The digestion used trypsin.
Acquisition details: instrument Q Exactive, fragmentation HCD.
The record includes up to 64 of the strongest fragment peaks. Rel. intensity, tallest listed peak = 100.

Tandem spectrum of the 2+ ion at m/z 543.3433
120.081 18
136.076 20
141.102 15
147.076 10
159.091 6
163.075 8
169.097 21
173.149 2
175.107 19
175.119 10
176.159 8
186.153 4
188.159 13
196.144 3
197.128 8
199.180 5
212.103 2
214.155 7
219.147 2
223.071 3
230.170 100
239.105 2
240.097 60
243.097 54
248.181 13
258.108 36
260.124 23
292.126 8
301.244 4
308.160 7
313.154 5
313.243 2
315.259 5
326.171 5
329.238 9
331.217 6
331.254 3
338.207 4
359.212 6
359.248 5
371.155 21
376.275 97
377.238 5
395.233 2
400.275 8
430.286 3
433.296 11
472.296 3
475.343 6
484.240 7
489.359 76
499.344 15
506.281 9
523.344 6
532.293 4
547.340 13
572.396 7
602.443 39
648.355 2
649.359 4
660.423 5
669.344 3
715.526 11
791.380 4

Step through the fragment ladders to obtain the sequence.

Precursor m/z 543.3433, charge 2+, neutral mass 1084.672 Da.

From the C-terminus, the y series, with water plus one proton (19.018) as its origin:
y1 376.275: +357.257 = K(+229.16)
y2 489.359: +113.084 = L/I
y3 602.443: +113.084 = L/I
y4 715.526: +113.083 = L/I
Going from the last y ion to the whole peptide (MH+): 370.15 = an open gap

In the b series, reading runs from the N-terminus and begins at a proton (1.007):
b2 243.097: +242.090 = possibly N + Q (order not shown)
b3 371.155: +128.058 = Q
b4 484.240: +113.085 = L/I
(MH+ - H2O) less the final b ion: 583.43 = an open gap

That gives {242.090}QLLLK[TMT6plex]; these steps do not settle the rest. Mass does not tell L from I, so L stands for either.

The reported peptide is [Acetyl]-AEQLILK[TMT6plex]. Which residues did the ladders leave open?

[Acetyl]-AE weighs 242.090, for the gap of 242.090.
Calculated mass 1084.670 Da; observed 1084.672 Da.

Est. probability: 0.98
Explained peaks: tag ion at 230.170 | b2 at 243.097 | y1-NH3 at 359.248 | b3 at 371.155 | y1 at 376.275 | b4 at 484.240 | y2 at 489.359 | y3 at 602.443 | y4 at 715.526